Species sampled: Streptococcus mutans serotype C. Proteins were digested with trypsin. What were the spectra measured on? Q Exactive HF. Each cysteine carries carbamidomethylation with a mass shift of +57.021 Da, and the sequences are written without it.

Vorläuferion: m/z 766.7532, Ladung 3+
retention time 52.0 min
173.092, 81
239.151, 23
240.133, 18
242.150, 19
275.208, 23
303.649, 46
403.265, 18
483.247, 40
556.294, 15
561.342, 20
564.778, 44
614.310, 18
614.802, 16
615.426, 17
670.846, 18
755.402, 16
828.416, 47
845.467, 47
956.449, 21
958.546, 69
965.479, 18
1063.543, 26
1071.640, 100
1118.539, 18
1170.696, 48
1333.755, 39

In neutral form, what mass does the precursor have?
It comes to 2297.238 Da, via (m/z − 1.00728) × 3.

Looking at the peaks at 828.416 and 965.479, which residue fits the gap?
The gap amounts to 137.063; the matching residue is histidine (H) at residue mass 137.059.

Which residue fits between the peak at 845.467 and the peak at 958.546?
A gap of 113.079 fits leucine or isoleucine (L/I), residue mass 113.084.

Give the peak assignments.
275.208  y2+ +KK
403.265  y3+ +Q
615.426  y5+ +VI
845.467  y7+ +DD
958.546  y8+ +I
1071.640  y9+ +I
1170.696  y10+ +V
1333.755  y11+ +Y
173.092  b2+ +TA
828.416  b8+
965.479  b9+ +H
483.247  b9++
564.778  b10++ +Y
614.310  b11++ +V
670.846  b12++ +I
242.150  int. IQ

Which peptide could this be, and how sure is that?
{"TAADNKNIHYVIIDDVIQKK": "99%"}

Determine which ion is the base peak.
You are looking at y9+ at m/z 1071.640, which corresponds to the last 9 residues (IIDDVIQKK), charge 1+.